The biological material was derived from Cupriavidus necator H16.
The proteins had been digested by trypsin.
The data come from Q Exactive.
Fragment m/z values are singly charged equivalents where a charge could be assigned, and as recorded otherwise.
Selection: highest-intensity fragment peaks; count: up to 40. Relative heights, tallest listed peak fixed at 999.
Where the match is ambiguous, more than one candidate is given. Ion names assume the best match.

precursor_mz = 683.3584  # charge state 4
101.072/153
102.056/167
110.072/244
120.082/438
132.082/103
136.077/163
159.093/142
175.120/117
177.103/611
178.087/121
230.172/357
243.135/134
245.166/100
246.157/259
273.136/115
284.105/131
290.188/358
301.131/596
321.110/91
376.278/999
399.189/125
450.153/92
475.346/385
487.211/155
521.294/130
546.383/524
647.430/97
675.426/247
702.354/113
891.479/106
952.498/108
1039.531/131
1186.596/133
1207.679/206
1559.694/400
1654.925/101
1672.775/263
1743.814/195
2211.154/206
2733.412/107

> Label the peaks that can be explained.
y_1 +K[+229.1629]: 376.28
y_2 +V: 475.35
y_3 +A: 546.38
y_4 +E: 675.43
b_2 +YH: 301.13
b_3 +W: 487.21
b_9: 1186.60
b_12 +DEE: 1559.69
b_13 +L: 1672.78
b_14 +A: 1743.81
a_2: 273.14
internal-EL: 243.14
immonium Q: 101.07
immonium E: 102.06
immonium H: 110.07
immonium F: 120.08
immonium Y: 136.08
immonium W: 159.09
tag ion: 230.17

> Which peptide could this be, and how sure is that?
YHWFDIRPADEELAAQLEAVK[+229.1629]
Chance of being right: 99%

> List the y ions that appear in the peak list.
y1, y2, y3 and y4.

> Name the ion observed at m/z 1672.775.
The peak at m/z 1672.775 comes from b_13, that is, the first 13 residues (YHWFDIRPADEEL), charge 1+.